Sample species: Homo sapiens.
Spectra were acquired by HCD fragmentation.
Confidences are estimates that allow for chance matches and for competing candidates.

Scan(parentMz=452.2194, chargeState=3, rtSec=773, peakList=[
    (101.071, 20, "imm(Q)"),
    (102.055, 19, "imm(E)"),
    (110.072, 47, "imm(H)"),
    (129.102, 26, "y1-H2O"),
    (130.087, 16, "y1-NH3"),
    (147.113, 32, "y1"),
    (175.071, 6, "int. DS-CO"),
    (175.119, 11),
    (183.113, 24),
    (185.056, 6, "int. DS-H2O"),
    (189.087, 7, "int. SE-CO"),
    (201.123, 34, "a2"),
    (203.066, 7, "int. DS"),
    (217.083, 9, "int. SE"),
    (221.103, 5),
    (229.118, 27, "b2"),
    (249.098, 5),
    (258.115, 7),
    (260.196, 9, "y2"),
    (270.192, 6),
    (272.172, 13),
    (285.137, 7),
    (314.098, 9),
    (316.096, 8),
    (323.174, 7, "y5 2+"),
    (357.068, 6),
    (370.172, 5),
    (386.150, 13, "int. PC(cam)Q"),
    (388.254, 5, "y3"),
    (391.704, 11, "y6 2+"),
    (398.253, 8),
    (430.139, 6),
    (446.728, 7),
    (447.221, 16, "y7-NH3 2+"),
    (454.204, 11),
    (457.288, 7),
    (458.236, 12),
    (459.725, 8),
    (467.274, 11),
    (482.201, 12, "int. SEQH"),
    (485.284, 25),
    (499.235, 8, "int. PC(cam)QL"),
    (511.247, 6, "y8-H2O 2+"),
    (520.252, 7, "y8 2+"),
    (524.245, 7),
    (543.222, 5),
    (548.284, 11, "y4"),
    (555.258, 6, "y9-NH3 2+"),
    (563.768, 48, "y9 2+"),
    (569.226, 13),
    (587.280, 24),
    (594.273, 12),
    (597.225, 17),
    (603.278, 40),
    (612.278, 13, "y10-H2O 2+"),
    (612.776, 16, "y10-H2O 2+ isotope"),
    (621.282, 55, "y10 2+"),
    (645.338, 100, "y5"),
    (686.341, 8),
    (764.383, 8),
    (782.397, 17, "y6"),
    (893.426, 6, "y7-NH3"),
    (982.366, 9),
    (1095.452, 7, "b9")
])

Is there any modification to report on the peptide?
Yes, the peptide is modified: carbamidomethylation on C8.

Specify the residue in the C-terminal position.
Lysine, symbol K.

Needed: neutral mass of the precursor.
1353.636 Da, from (m/z − 1.00728) × 3.

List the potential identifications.
LDSEQHPC(cam)QLK
Reliability: secure
Competing matches: none

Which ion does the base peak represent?
m/z 645.338 represents y5, namely the last 5 residues (PCQLK), charge 1+.

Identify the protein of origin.
Pyrroline-5-carboxylate reductase 2 (PYCR2, Q96C36), residues 218 to 228.

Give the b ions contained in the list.
b2 and b9.

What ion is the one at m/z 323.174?
It is y5 2+ at m/z 323.174: the last 5 residues (PCQLK), charge 2+.